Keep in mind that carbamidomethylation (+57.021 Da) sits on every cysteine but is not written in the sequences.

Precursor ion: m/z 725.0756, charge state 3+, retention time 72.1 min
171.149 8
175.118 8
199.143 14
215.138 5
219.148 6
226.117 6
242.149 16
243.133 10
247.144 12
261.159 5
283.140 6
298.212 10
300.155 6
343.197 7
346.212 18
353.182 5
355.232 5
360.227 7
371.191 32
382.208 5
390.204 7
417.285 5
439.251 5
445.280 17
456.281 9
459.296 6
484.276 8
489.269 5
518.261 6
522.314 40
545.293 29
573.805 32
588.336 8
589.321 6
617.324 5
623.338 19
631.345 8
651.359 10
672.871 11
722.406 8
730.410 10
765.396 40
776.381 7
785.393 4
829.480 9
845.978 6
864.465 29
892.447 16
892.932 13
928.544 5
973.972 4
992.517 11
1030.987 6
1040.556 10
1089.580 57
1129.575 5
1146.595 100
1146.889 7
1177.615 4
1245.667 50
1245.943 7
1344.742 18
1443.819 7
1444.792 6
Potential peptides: {"AGIEIFVVVVGPQVNEPHIR": "high, 99%"}
Modified residues: none
Theoretical neutral mass: 2172.2055 Da
Mass error: -0.3 ppm
Share of listed intensity explained: 86%
From protein: Collagen alpha-1(VI) chain (Col6a1, Q04857)
Protein positions: 962-981
Measured neutral mass: 2172.205 Da
Fragment ions:
171.149 8 int. VV-CO
175.118 8 y1
199.143 14 int. VV
215.138 5 int. IE-CO
219.148 6 int. FV-CO
226.117 6 int. PQ
242.149 16 b3
243.133 10 int. IE
247.144 12 int. FV
261.159 5 int. IF
283.140 6 int. GPQ
298.212 10 int. VVV
300.155 6 int. GIE
343.197 7 a4
346.212 18 int. FVV
353.182 5 b4-H2O
355.232 5 int. VVVG
360.227 7 int. IFV
371.191 32 b4
382.208 5 int. VGPQ
390.204 7 int. EIF
417.285 5 ?
439.251 5 ?
445.280 17 int. FVVV
456.281 9 a5
459.296 6 int. IFVV
484.276 8 b5
489.269 5 int. EIFV
518.261 6 ?
522.314 40 y4
545.293 29 y9++
573.805 32 y10++
588.336 8 ?
589.321 6 ?
617.324 5 ?
623.338 19 y11++
631.345 8 b6
651.359 10 y5
672.871 11 y12++
722.406 8 y13++
730.410 10 b7
765.396 40 y6
776.381 7 ?
785.393 4 ?
829.480 9 b8
845.978 6 ?
864.465 29 y7
892.447 16 ?
892.932 13 ?
928.544 5 b9
973.972 4 ?
992.517 11 y8
1030.987 6 ?
1040.556 10 ?
1089.580 57 y9
1129.575 5 y10-NH3
1146.595 100 y10
1146.889 7 ?
1177.615 4 ?
1245.667 50 y11
1245.943 7 ?
1344.742 18 y12
1443.819 7 y13
1444.792 6 ?

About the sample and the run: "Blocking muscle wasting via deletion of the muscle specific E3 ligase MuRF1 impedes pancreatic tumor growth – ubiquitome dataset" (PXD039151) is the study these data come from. Taxonomy: Mus musculus. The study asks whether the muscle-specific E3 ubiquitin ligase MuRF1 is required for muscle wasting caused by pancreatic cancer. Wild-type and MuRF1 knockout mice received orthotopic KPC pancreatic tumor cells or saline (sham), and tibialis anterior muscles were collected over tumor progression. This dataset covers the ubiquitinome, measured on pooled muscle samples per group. Sample details: material: tibialis anterior muscle (pooled); extract: diGly (K-ε-GG) ubiquitin remnant peptide enrichment. Proteolysis was carried out with trypsin. Instrument: Orbitrap Fusion Lumos; fragmentation: HCD.